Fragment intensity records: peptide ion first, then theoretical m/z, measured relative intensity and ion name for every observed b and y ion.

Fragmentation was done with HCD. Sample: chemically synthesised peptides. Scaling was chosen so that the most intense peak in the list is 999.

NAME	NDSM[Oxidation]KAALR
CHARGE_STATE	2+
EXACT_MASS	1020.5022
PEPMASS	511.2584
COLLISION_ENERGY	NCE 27
# m/e,Int.,annotation
175.12,219,y1
230.08,294,b2
288.20,107,y2
317.11,70,b3
353.21,79,y6 2+
359.24,230,y3
396.72,999,y7 2+
430.28,569,y4
454.24,451,y8 2+
464.14,62,b4
558.37,336,y5
592.24,38,b5
663.28,50,b6
705.41,152,y6
734.31,31,b7
792.44,284,y7
847.40,81,b8
907.47,41,y8
$$$$

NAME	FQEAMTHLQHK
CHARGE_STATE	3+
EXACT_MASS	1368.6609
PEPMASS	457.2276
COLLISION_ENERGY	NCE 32
# m/e,Int.,annotation
147.11,765,y1
276.13,644,b2
284.17,591,y2
331.69,149,y5 2+
382.21,403,y6 2+
405.18,94,b3
412.23,217,y3
447.73,328,y7 2+
483.25,643,y8 2+
525.31,437,y4
547.77,999,y9 2+
611.80,234,y10 2+
662.37,415,y5
763.42,473,y6
894.46,207,y7
965.50,164,y8
$$$$

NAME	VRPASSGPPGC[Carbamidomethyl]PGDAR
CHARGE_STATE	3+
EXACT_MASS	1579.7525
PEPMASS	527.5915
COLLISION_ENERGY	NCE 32
# m/e,Int.,annotation
175.12,34,y1
181.10,1,y3 2+
246.16,375,y2
256.18,91,b2
258.13,152,y5 2+
299.67,7,b6 2+
328.18,55,b7 2+
338.15,33,y6 2+
361.18,15,y3
376.71,106,b8 2+
415.18,65,y8 2+
418.20,52,y4
424.27,33,b4
425.23,53,b9 2+
453.74,34,b10 2+
463.71,223,y9 2+
492.22,9,y10 2+
511.30,31,b5
515.26,625,y5
533.76,34,b11 2+
598.33,49,b6
655.35,999,b7
663.30,18,y14 2+
675.29,75,y6
732.31,157,y7
741.35,6,y15 2+
752.40,36,b8
829.36,630,y8
906.48,100,b10
926.41,21,y9
983.44,4,y10
1066.51,33,b11
1070.47,4,y11
$$$$